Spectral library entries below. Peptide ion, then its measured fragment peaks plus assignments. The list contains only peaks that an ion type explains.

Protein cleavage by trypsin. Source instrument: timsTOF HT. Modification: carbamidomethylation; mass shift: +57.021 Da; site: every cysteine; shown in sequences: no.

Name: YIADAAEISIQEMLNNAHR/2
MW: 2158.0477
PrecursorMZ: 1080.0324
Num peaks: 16
383.2130 16 y3
497.2557 11 y4
605.2921 21 b6
611.2974 25 y5
724.3861 13 y6
734.3348 59 b7
847.4186 16 b8
855.4357 15 y7
934.4568 12 b9
984.4597 28 y8
1112.5209 42 y9
1312.6340 21 y11
1625.8041 20 y14
1696.8402 23 y15
1811.8766 28 y16
2159.0598 999 prec
Confidence in the match: very high

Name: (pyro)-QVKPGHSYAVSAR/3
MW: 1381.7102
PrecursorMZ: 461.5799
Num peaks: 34
292.1393 64 internal-PGH
315.6765 71 b6^2
333.1897 160 y3
350.1804 127 b7-18^2
379.1754 56 internal-PGHS
415.2299 72 y4-17
432.2580 614 y4
455.5764 286 prec-18^3
493.2763 320 b5
503.2941 999 y5
522.7673 446 y10^2
542.2368 36 internal-PGHSY
586.8112 47 y11^2
587.3129 62 y11^2 isotope
602.3416 111 a6
613.2711 52 internal-PGHSYA
630.3331 478 b6
666.3572 852 y6
689.3749 138 a7
699.3562 209 b7-18
717.3675 148 b7
735.3802 94 y7-18
753.3879 933 y7
862.4338 103 b8-18
872.4424 225 y8-18
880.4284 97 b8
890.4503 324 y8
930.4547 56 y9-17
947.4746 203 y9
951.4683 48 b9
1026.5172 475 y10-18
1154.5941 46 y11-18
1155.5819 46 y11-17
1382.7208 579 prec
Confidence in the match: very high

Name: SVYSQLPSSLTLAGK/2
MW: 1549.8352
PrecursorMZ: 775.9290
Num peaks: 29
332.1613 16 b3-18
350.1736 50 b3
361.1522 34 internal-YSQ-18
379.1621 73 internal-YSQ
388.2590 15 y4
419.1933 25 b4-18
437.2046 57 b4
437.2544 29 y9^2
489.3056 44 y5
492.2437 43 internal-YSQL
547.2487 79 b5-18
548.8217 17 y11-18^2
565.2646 99 b5
602.3868 18 y6
650.3522 74 a6
660.3364 78 b6-18
661.3142 27 b6-17
678.3472 183 b6
682.8770 88 y13^2
689.4248 19 y7
855.4861 26 y9-18
873.5052 999 y9
986.5856 184 y10
1114.6447 24 y11
1115.6434 29 y11 isotope
1201.6794 79 y12
1346.7174 56 y13-18
1364.7437 20 y13
1550.8457 100 prec
Confidence in the match: very high